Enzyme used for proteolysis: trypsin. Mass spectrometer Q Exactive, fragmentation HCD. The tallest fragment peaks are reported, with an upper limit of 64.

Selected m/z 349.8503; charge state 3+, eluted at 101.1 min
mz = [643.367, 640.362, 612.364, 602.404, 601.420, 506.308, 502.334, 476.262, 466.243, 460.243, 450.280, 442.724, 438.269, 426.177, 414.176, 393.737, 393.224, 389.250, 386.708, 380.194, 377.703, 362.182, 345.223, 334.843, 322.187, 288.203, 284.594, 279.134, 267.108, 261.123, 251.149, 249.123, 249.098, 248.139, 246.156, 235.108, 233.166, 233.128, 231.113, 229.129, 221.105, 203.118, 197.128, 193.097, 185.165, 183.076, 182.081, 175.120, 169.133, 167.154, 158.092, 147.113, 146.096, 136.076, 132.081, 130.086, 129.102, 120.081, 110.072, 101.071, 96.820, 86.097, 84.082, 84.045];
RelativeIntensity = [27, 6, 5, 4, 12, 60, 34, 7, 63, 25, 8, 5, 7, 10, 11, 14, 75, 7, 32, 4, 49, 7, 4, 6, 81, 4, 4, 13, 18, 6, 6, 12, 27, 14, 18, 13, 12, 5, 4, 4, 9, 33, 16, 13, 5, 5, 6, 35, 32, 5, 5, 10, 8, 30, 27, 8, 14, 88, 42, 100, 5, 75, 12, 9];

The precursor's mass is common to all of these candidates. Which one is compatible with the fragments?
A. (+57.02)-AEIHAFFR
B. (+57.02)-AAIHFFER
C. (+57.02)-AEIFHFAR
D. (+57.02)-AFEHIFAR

D: (+57.02)-AFEHIFAR.

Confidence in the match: good, 85%
Marked peaks: 84.045 [imm(E-H2O)] | 86.097 [imm(L/I)] | 101.071 [a1] | 110.072 [imm(H)] | 120.081 [imm(F)] | 158.092 [y1-NH3] | 175.120 [y1] | 229.129 [y2-NH3] | 246.156 [y2] | 248.139 [a2] | 249.098 [EH-H2O internal] | 251.149 [HI internal] | 267.108 [EH internal] | 322.187 [y5 2+] | 362.182 [EHI-H2O internal] | 377.703 [y6-H2O 2+] | 380.194 [EHI internal] | 386.708 [y6 2+] | 393.224 [y3] | 414.176 [FEH internal] | 460.243 [y7 2+] | 506.308 [y4] | 643.367 [y5]